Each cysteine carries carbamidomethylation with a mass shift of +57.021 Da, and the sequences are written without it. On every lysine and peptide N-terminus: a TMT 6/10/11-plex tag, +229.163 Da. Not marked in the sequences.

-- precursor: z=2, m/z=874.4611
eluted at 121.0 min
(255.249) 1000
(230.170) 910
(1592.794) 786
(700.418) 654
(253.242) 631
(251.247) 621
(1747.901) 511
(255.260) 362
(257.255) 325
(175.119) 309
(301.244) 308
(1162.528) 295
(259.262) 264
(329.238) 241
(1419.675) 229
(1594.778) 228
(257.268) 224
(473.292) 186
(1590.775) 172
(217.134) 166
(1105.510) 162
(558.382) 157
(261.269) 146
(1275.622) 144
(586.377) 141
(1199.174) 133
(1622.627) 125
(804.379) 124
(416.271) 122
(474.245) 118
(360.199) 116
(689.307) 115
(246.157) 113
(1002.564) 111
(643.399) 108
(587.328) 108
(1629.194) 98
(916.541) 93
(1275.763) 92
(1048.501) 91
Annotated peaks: 175.119 -> y1 +R, 246.157 -> y2 +A, 360.199 -> y3 +N, 474.245 -> y4 +N, 587.328 -> y5 +L, 804.379 -> y7 +GC, 1048.501 -> y9 +PF, 1105.510 -> y10 +G, 1162.528 -> y11 +G, 1275.622 -> y12 +L, 1419.675 -> y14 +SG, 329.238 -> b1 +V, 416.271 -> b2 +S, 473.292 -> b3 +G, 586.377 -> b4 +L, 643.399 -> b5 +G, 700.418 -> b6 +G, 301.244 -> a1, 558.382 -> a4, 1747.901 -> precursor, 689.307 -> internal PFGCLN, 230.170 -> cleaved tag
Ranking: {"VSGLGGPFGCLNNAR": "99%"}
Modifications: only the fixed ones; Formula: C72[13C]4H123N22[15N]O22S; Calculated mass: 1746.9038 Da; Precursor error: +2.2 ppm; Intensity explained: 49%; Bonds covered: 12 of 14; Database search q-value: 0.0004; Source protein: Glutaryl-CoA dehydrogenase, mitochondrial (A0A3Q2DWH7); Location: 282-296

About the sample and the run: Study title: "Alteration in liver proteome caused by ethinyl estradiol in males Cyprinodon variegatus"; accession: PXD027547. The origin of the sample is Cyprinodon variegatus. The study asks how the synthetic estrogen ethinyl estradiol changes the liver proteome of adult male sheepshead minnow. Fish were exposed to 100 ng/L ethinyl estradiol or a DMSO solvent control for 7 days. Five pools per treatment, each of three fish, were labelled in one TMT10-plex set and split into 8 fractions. Recorded for this sample: run type: fraction series; material: liver; sex: male; TMT mix: 5 ethinyl estradiol 100 ng/L pools and 5 solvent control (DMSO) pools; time: 7 days exposure. The proteins had been digested by trypsin. Mass spectrometer used: LTQ Orbitrap Elite.